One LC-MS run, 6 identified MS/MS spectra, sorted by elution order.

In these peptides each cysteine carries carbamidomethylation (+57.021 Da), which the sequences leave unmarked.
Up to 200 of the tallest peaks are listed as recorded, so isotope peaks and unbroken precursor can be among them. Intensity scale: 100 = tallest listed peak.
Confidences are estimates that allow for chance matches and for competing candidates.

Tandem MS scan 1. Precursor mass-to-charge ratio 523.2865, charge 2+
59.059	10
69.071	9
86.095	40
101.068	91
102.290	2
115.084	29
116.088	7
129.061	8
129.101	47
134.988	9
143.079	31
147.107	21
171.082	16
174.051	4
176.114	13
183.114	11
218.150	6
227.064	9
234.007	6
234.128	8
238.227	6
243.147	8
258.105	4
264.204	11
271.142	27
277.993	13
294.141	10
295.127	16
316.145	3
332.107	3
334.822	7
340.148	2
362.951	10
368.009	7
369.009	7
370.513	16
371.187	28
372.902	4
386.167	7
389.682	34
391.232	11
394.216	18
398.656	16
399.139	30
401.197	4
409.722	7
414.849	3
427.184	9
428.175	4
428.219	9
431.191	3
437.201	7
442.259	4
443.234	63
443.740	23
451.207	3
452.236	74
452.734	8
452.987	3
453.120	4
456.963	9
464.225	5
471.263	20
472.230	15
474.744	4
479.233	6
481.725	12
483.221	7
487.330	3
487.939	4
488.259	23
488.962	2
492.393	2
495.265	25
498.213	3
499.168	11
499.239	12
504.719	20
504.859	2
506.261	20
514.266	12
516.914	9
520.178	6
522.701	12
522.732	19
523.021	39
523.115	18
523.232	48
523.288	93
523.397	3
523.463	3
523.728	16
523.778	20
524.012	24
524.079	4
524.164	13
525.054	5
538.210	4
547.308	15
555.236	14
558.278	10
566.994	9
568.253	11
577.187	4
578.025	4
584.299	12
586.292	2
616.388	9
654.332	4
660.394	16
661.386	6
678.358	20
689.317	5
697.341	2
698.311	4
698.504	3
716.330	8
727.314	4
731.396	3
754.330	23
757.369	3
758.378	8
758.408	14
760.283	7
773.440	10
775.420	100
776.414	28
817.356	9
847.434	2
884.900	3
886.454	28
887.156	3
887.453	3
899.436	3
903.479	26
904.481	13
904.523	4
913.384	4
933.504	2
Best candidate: AAQDLSEIAK
Posterior probability: 90%
Annotation:
775.420,y(7)
443.234,y(8)-18^2+
129.101,y(1)-18
86.095,immonium L/I
143.079,b(2)
115.084,a(2)
886.454,y(8)-17
271.142,b(3)
903.479,y(8)
443.740,y(8)-18^2+ isotope
660.394,y(6)
547.308,y(5)
904.481,y(8) isotope
243.147,a(3)
116.088,a(2) isotope
386.167,b(4)
218.150,y(2)
887.453,y(8)-17 isotope

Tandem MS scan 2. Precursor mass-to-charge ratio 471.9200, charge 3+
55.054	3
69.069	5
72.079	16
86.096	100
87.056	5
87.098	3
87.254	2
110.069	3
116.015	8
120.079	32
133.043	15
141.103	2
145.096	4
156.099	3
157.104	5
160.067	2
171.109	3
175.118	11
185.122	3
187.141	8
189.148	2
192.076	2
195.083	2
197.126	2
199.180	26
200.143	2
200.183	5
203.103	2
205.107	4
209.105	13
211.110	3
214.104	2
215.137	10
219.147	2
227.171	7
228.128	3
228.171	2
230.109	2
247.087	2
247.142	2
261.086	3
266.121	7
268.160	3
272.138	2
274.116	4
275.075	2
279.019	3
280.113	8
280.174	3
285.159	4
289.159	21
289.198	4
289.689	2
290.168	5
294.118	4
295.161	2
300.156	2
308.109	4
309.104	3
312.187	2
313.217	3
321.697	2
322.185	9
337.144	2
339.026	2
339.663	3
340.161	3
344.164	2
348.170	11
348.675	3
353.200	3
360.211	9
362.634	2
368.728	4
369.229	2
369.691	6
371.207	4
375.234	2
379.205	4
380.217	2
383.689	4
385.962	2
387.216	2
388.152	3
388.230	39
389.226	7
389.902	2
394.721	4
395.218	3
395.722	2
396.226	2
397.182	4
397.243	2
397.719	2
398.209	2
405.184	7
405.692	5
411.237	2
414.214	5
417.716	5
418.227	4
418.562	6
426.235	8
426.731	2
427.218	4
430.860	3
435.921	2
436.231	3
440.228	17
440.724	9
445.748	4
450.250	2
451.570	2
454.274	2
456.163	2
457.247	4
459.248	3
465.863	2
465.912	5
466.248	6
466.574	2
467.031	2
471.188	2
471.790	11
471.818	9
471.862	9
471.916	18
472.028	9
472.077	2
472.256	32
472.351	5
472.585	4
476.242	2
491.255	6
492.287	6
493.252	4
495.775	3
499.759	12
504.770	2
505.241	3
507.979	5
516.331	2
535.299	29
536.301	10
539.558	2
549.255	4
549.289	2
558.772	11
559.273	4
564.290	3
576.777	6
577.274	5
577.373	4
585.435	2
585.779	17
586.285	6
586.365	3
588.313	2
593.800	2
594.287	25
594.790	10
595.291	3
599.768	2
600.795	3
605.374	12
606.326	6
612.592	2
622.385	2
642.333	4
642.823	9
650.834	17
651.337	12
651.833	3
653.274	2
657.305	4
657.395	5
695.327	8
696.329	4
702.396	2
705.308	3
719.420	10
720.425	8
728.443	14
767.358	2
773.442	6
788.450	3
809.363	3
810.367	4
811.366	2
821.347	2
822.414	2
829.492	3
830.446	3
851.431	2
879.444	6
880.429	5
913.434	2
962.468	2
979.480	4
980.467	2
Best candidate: IIAHGINCFVNR
Posterior probability: 99%
Annotation:
86.096,immonium L/I
388.230,y(3)
120.079,immonium F
535.299,y(4)
199.180,a(2)
594.287,y(10)^2+
289.159,y(2)
471.916,parent^3+
585.779,y(10)-17^2+
650.834,y(11)^2+
440.228,b(8)^2+
72.079,immonium V
133.043,immonium C(cam)
651.337,y(11)^2+ isotope
605.374,b(6)
558.772,y(9)^2+
175.118,y(1)
348.170,y(5)^2+
594.790,y(10)^2+ isotope
719.420,b(7)
536.301,y(4) isotope
360.211,b(7)^2+
322.185,int(IAH)
695.327,y(5)
720.425,b(7) isotope
266.121,int(AHG)
227.171,b(2)
405.184,y(6)^2+
492.287,b(5)
586.285,y(10)-17^2+ isotope
879.444,b(8)
466.248,parent-17^3+
87.056,immonium N
200.183,a(2) isotope
465.912,parent-18^3+
979.480,y(8)
379.205,int(IAHG)
371.207,y(3)-17
696.329,y(5) isotope
559.273,y(9)^2+ isotope
505.241,b(9)-17^2+
809.363,y(6)
595.291,y(10)^2+ 2nd isotope
110.069,immonium H
651.833,y(11)^2+ 2nd isotope
87.098,immonium L/I isotope
247.142,int(FV)
272.138,y(2)-17
702.396,b(7)-17
219.147,int(FV-28)

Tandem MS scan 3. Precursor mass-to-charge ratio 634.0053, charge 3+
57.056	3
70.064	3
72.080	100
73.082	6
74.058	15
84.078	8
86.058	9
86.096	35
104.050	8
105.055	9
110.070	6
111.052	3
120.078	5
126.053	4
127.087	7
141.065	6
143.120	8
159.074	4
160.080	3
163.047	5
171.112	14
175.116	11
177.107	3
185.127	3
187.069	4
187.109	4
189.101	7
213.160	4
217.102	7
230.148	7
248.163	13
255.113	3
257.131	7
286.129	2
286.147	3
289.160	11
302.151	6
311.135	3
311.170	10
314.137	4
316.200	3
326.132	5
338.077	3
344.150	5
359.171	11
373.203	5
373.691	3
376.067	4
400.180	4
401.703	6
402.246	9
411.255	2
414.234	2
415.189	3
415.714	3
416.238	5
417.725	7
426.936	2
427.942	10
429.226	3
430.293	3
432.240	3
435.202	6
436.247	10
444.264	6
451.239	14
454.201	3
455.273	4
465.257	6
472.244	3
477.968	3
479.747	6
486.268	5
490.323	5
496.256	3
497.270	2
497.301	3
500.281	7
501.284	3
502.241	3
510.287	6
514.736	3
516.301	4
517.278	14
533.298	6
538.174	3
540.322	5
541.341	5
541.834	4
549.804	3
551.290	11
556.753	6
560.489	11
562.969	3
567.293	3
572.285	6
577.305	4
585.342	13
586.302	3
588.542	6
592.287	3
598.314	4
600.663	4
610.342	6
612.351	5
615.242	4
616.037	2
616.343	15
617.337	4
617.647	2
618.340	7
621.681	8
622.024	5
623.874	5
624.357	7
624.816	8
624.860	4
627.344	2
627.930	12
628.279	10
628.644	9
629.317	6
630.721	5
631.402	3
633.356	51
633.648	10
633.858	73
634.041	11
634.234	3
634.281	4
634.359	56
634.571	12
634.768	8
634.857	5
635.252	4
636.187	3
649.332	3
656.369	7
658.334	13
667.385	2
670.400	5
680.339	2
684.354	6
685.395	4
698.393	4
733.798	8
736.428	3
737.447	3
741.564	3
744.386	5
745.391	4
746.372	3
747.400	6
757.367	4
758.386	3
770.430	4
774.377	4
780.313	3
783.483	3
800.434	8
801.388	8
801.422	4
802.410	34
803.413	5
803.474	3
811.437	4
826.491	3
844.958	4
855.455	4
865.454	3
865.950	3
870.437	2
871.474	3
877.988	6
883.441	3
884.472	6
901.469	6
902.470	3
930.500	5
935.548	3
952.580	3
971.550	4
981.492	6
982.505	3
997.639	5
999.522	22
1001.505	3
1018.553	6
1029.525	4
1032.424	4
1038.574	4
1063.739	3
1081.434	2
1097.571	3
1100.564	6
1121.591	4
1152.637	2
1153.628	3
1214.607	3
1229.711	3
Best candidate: AVMIGLSQAGAVGEVDINR
Posterior probability: 99%
Annotation:
72.080,immonium V
86.096,immonium L/I
802.410,y(7)
999.522,b(11)
616.343,y(5)
517.278,y(4)
171.112,b(2)
451.239,y(8)^2+
658.334,y(13)^2+
585.342,b(6)
175.116,y(1)
289.160,y(2)
402.246,y(3)
800.434,b(8)
104.050,immonium M
143.120,a(2)
901.469,y(8)
401.703,y(7)^2+
1100.564,y(11)
302.151,b(3)
803.413,y(7) isotope
1029.525,y(10)
159.074,int(GE-28)
187.069,int(GE)
871.474,b(9)
902.470,y(8) isotope
883.441,y(8)-18
865.950,y(17)^2+ isotope
865.454,y(17)^2+
649.332,y(13)-18^2+

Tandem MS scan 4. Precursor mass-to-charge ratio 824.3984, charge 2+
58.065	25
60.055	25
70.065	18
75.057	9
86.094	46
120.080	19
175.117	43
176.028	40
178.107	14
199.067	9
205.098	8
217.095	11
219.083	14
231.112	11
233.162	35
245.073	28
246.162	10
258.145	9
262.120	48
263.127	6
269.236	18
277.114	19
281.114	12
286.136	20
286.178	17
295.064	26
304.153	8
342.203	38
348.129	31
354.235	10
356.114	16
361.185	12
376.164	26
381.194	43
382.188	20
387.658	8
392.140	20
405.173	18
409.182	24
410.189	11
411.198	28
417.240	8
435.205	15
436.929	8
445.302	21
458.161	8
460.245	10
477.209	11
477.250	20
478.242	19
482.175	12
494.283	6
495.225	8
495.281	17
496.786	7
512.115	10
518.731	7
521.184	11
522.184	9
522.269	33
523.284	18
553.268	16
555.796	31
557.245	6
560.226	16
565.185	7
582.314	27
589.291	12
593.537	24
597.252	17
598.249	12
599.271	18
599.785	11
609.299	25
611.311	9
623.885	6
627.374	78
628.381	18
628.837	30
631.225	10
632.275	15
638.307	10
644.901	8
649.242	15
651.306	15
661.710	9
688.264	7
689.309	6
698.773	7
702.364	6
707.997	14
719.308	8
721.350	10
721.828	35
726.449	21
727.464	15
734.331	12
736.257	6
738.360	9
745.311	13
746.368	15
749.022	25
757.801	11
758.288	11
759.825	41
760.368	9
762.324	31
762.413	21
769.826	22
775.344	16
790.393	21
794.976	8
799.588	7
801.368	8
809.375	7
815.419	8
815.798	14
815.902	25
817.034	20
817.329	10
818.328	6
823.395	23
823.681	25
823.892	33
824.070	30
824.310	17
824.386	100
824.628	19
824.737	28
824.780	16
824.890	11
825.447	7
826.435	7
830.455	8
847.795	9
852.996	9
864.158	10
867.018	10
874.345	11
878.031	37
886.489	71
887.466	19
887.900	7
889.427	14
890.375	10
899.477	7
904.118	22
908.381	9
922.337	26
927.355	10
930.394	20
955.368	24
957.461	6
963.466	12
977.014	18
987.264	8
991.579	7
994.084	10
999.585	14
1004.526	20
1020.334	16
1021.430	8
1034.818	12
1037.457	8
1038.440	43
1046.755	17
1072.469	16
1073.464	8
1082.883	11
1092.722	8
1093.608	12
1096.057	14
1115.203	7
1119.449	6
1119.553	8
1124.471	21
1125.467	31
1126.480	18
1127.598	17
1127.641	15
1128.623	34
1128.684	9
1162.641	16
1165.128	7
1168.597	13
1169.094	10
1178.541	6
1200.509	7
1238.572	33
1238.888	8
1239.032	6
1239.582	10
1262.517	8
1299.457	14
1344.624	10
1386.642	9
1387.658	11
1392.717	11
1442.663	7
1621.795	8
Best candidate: DEFEQICVPILER
Posterior probability: 90%
Annotation:
627.374,y(5)
886.489,y(7)
86.094,immonium L/I
175.117,y(1)
555.796,y(9)-17^2+
762.324,b(6)
628.837,y(10)^2+
245.073,b(2)
922.337,b(7)
815.902,parent-17^2+
726.449,y(6)
392.140,b(3)
120.080,immonium F
628.381,y(5) isotope
70.065,immonium P
405.173,int(FEQ)
1127.641,y(9)
649.242,b(5)
999.585,y(8)
745.311,b(6)-17
734.331,a(6)
521.184,b(4)
1344.624,b(11)
631.225,b(5)-18
1021.430,b(8)
417.240,y(3)
702.364,y(11)^2+
Probably co-isolated: GFGFISFDAEDAVDR/2 at m/z 823.38, with b(2) 205.098, b(4) 409.182, b(5) 522.269, b(6) 609.299, y(8) 890.375, y(10) 1124.471

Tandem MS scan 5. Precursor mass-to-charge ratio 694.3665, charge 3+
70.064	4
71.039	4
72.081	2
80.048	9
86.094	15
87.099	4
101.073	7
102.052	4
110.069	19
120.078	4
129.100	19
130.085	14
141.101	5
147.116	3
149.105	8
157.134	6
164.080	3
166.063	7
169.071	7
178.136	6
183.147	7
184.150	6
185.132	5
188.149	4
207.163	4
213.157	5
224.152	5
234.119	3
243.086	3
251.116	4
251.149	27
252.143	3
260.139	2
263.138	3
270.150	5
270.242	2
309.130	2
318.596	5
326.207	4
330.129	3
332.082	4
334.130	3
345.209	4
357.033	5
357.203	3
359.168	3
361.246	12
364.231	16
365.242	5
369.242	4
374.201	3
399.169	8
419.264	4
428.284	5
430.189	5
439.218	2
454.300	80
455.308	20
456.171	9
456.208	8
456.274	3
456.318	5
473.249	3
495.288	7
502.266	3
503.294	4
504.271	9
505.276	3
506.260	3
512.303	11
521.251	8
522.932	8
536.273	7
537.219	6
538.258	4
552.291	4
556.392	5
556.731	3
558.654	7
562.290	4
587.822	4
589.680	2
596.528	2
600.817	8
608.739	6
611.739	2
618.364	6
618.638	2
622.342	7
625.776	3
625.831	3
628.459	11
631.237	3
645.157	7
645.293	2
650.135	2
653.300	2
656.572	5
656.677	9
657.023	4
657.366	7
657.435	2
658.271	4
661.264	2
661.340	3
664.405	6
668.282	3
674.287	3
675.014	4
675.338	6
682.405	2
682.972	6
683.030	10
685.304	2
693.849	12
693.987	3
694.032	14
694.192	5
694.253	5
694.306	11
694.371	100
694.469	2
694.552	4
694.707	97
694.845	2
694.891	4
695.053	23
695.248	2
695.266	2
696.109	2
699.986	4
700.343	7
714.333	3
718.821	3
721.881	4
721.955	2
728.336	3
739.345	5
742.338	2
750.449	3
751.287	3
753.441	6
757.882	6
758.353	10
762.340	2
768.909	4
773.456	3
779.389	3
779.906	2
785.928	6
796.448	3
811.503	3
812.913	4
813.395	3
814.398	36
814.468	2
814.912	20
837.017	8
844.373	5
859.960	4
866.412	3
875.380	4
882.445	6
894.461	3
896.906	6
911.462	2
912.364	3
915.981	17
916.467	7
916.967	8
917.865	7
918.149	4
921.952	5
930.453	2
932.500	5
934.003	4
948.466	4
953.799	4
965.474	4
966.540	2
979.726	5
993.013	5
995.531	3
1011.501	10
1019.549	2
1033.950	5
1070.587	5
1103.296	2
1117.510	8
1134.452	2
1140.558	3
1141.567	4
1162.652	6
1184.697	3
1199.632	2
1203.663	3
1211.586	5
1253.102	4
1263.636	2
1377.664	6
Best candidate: LHLFELEEEMKIDPPIK
Posterior probability: 90%
Annotation:
694.371,parent^3+
694.707,parent^3+ isotope
454.300,y(4)
814.398,b(13)^2+
251.149,b(2)
455.308,y(4) isotope
110.069,immonium H
129.100,y(1)-18
915.981,y(15)^2+
364.231,b(3)
86.094,immonium L/I
130.085,y(1)-17
1011.501,b(8)
656.677,y(16)^3+
700.343,b(11)^2+
622.342,b(5)-18
664.405,y(6)-18
753.441,b(6)
1070.587,y(9)
552.291,y(5)-17
120.078,immonium F
70.064,immonium P
1141.567,b(9) isotope
506.260,b(8)^2+
1140.558,b(9)
502.266,int(EMKI)
911.462,b(15)^2+
1199.632,y(10)
682.405,y(6)

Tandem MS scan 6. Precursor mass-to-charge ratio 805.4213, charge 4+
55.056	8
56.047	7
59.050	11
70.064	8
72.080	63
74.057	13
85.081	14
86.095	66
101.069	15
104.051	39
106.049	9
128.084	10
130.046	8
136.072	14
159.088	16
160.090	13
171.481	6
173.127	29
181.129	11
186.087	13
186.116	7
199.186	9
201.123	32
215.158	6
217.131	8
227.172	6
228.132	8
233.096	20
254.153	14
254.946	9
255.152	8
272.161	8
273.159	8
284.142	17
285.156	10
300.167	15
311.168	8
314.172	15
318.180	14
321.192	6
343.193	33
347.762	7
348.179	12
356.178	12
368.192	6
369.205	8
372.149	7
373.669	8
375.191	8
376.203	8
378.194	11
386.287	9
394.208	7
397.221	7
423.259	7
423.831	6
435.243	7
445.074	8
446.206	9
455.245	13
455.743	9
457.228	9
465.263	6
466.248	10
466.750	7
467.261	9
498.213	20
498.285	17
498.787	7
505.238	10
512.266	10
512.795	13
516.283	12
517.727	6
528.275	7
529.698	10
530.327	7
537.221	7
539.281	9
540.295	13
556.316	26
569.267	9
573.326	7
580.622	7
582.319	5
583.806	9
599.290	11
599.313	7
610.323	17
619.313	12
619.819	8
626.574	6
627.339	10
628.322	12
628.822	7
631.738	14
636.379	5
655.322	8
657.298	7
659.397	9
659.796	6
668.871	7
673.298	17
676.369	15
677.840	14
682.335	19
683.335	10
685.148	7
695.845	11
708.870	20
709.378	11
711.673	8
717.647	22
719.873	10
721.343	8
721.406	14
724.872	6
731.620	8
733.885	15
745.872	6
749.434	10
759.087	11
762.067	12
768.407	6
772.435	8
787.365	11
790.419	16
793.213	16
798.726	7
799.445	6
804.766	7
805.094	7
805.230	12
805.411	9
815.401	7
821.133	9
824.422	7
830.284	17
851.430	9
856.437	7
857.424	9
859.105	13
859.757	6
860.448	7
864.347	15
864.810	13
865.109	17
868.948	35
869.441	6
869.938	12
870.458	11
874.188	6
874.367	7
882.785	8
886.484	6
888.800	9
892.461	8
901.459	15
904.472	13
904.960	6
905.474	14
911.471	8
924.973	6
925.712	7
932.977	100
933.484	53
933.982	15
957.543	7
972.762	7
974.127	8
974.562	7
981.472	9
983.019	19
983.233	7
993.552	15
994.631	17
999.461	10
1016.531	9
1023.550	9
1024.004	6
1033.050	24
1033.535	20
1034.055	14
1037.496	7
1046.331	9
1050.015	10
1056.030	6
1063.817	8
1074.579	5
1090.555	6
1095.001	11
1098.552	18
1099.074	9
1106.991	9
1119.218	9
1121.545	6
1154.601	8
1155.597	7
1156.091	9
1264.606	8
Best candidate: ASLANVAPWIMTVGAGTLDRDFPAYAVLGNK
Posterior probability: 90%
Annotation:
932.977,y(18)^2+
86.095,immonium L/I
72.080,immonium V
933.484,y(18)^2+ isotope
104.051,immonium M
868.948,y(16)^2+
343.193,b(4)
556.316,b(6)
1033.050,y(20)^2+
1098.552,y(21)^2+
610.323,b(7)-17
933.982,y(18)^2+ 2nd isotope
300.167,y(3)-18
318.180,y(3)
254.153,b(3)-18
540.295,y(10)^2+
186.087,int(GAG)
904.472,y(17)^2+
627.339,b(7)
285.156,int(ANV)
539.281,b(6)-17
1023.550,b(10)
892.461,b(9)-18
228.132,int(VGA)
70.064,immonium P
1154.601,b(11)
272.161,b(3)
860.448,y(16)-17^2+
530.327,y(5)
397.221,int(PWI)
1155.597,b(11) isotope
724.872,y(13)-17^2+

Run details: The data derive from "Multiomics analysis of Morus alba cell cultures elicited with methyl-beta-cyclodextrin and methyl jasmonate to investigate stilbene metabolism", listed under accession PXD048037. The sample was taken from Morus alba. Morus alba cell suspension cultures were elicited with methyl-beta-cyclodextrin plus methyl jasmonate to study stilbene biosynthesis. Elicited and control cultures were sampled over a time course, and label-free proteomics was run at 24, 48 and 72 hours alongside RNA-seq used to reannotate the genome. Conditions of this sample: material: suspension culture cells; extract: total protein, phenol extraction, tryptic digest; treatment: control (unelicited); time: 72 h. Digestion of the proteins employed trypsin. Instrument used: 6550 iFunnel Q-TOF LC/MS. Fragmentation used: CID.